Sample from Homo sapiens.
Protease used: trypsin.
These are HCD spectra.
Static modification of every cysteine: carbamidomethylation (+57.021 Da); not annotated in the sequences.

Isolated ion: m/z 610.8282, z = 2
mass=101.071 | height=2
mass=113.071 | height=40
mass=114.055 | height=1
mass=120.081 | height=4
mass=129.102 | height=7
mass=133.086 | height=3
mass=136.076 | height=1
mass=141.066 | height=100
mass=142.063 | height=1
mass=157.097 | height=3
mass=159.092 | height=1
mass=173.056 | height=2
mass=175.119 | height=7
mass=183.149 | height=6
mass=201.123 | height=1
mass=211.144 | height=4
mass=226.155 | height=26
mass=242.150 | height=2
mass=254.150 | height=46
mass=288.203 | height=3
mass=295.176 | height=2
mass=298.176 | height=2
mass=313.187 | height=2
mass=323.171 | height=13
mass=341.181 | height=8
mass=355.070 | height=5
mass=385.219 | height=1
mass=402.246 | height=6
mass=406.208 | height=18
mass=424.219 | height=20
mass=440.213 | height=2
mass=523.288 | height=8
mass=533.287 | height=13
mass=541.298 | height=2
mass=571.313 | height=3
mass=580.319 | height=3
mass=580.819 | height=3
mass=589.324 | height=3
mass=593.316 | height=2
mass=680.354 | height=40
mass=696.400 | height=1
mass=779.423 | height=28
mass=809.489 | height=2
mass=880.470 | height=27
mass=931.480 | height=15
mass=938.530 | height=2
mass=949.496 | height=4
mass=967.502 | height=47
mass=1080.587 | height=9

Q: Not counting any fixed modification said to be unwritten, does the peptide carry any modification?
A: Yes, carbamylation on the N-terminus.

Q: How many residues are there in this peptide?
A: It contains 10 residues.

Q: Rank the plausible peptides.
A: [Carbamyl]-PLSTVFMNLR, probability 0.99

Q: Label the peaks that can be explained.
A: 175.119 y1, 288.203 y2, 402.246 y3, 533.287 y4, 680.354 y5, 779.423 y6, 880.470 y7, 967.502 y8, 1080.587 y9, 141.066 b1, 254.150 b2, 341.181 b3, 541.298 b5, 385.219 y3-NH3, 949.496 y8-H2O, 323.171 b3-H2O, 424.219 b4-H2O, 523.288 b5-H2O, 113.071 a1, 226.155 a2, 313.187 a3, 201.123 internal LS, 120.081 F immonium

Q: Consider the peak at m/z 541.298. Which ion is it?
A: The peak at m/z 541.298 is the ion b5, which here means the first 5 residues (PLSTV), charge 1+.